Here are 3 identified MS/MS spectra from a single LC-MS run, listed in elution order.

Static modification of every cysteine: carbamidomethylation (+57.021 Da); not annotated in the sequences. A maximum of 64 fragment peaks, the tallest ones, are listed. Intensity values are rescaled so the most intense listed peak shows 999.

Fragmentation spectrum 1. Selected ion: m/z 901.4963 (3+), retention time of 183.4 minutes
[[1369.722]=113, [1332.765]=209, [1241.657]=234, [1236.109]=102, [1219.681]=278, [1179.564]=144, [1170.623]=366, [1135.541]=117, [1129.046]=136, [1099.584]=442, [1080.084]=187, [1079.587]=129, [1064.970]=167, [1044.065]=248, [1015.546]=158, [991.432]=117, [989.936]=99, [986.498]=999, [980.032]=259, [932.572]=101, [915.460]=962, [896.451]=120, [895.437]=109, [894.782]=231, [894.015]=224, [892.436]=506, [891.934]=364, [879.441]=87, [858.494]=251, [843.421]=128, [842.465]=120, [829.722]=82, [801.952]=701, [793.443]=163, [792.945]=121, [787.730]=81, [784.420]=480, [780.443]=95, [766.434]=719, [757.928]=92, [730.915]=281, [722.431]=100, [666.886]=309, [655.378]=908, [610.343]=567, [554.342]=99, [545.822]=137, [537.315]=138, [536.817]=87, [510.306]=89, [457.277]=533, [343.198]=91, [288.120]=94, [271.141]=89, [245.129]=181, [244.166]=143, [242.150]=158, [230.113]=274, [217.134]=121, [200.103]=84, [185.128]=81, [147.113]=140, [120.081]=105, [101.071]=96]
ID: GLQVRPAPLSAELQAALAMEPTPGGVK via the M+1 peak
Estimated confidence: probable
Runners-up: nothing close
Bonds covered: 16 of 26
Ion assignments:
* 986.498 = y10
* 915.460 = y9
* 655.378 = y7
* 766.434 = b15++
* 801.952 = b16++
* 610.343 = b12++
* 457.277 = y5
* 784.420 = y8
* 1099.584 = y11
* 1170.623 = y12
* 666.886 = b13++
* 730.915 = b14++
* 1219.681 = b12
* 858.494 = b17++
* 1241.657 = y13
* 894.015 = b18++
* 1332.765 = b13
* 793.443 = b16-NH3++
* 242.150 = internal-LQ
* 1015.546 = b20-NH3++
* 147.113 = y1
* 537.315 = b5-NH3
* 545.822 = b11++
* 792.945 = b16-H2O++
* 1369.722 = y14
* 932.572 = b9
* 722.431 = b7
* 554.342 = b5
* 101.071 = Imm-Q
* 288.120 = internal-SAE
* 757.928 = b15-NH3++
* 343.198 = y4-NH3
* 271.141 = internal-QAA
* 510.306 = b10++
* 536.817 = b11-H2O++
* 200.103 = internal-QA
* 185.128 = internal-AL

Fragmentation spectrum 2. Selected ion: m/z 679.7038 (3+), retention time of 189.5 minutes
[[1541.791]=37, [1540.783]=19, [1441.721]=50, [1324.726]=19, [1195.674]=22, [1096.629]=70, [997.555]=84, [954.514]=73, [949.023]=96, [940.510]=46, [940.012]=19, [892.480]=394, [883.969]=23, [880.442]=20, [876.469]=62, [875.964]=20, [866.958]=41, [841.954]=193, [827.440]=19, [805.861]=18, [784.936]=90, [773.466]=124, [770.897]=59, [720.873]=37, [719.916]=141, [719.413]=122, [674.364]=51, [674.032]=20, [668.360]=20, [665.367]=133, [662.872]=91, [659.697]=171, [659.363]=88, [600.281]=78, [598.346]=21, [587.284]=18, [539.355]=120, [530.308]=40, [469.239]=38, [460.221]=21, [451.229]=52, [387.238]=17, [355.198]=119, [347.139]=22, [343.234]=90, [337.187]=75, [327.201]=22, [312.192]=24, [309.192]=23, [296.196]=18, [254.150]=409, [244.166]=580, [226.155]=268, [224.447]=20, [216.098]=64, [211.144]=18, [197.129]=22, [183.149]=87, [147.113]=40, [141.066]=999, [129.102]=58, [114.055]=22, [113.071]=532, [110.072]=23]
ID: [+43.0058]-PLTNMLEVVSHPHPVVPK
Estimated confidence: secure
Runners-up: nothing close
Bonds covered: 14 of 17
Ion assignments:
* 141.066 = b1
* 244.166 = y2
* 113.071 = a1
* 254.150 = b2
* 892.480 = y16++
* 226.155 = a2
* 841.954 = y15++
* 719.916 = y13++ isotope
* 773.466 = y7
* 719.413 = y13++
* 539.355 = y5
* 355.198 = b3
* 949.023 = y17++
* 662.872 = y12++
* 784.936 = y14++
* 343.234 = y3
* 997.555 = y9
* 600.281 = b5
* 337.187 = b3-H2O
* 1096.629 = y10
* 216.098 = internal-TN
* 129.102 = y1-H2O
* 451.229 = b4-H2O
* 940.510 = y17-NH3++
* 530.308 = internal-PHPVV
* 147.113 = y1
* 469.239 = b4
* 110.072 = Imm-H
* 883.969 = y16-NH3++
* 327.201 = a3
* 347.139 = internal-TNM
* 197.129 = internal-PV
* 598.346 = y11++
* 460.221 = internal-LTNM
* 674.032 = precursor-NH3+++
* 940.012 = y17-H2O++
* 1324.726 = y12
* 296.196 = internal-PVV
* 387.238 = y7++

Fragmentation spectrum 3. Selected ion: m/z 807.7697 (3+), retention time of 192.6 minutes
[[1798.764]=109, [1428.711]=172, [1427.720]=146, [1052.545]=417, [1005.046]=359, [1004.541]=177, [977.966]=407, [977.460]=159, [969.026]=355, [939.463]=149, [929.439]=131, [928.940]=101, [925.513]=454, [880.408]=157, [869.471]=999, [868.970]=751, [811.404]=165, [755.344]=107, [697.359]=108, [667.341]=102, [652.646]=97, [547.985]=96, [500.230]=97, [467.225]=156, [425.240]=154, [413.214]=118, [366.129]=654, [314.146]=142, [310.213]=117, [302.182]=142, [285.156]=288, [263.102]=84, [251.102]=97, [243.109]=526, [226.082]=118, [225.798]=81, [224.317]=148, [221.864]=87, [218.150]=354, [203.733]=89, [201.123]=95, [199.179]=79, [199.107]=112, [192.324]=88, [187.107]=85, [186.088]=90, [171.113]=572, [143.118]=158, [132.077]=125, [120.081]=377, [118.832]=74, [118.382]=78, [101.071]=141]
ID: VANQASLPLVDFIIQNGGHLDAK via the M+1 peak
Estimated confidence: probable
Runners-up: nothing close
Bonds covered: 12 of 22
Ion assignments:
* 869.471 = y16++ isotope
* 868.970 = y16++
* 171.113 = b2
* 243.109 = internal-NQ
* 925.513 = y17++
* 1052.545 = y10
* 120.081 = Imm-F
* 1005.046 = y19++ isotope
* 969.026 = y18++
* 218.150 = y2
* 285.156 = b3
* 1004.541 = y19++
* 1428.711 = y13 isotope
* 811.404 = y8
* 143.118 = a2
* 467.225 = b5-NH3
* 425.240 = internal-PLVD
* 939.463 = y9
* 1427.720 = y13
* 314.146 = internal-ANQ
* 101.071 = Imm-Q
* 413.214 = b4
* 310.213 = internal-PLV
* 697.359 = y7
* 667.341 = b7-NH3
* 201.123 = y2-NH3
* 186.088 = internal-AN
* 263.102 = internal-DF

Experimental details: The biological source of the sample is Homo sapiens. Conditions of this sample: material: cells; strain: 143B.TK- and its rho0 derivative (mixed); method: SILAC labelling, Q Exactive; silac mix: rho0 cells versus parental 143B.TK- cells. enzyme=trypsin. Note that fragmentation was by HCD.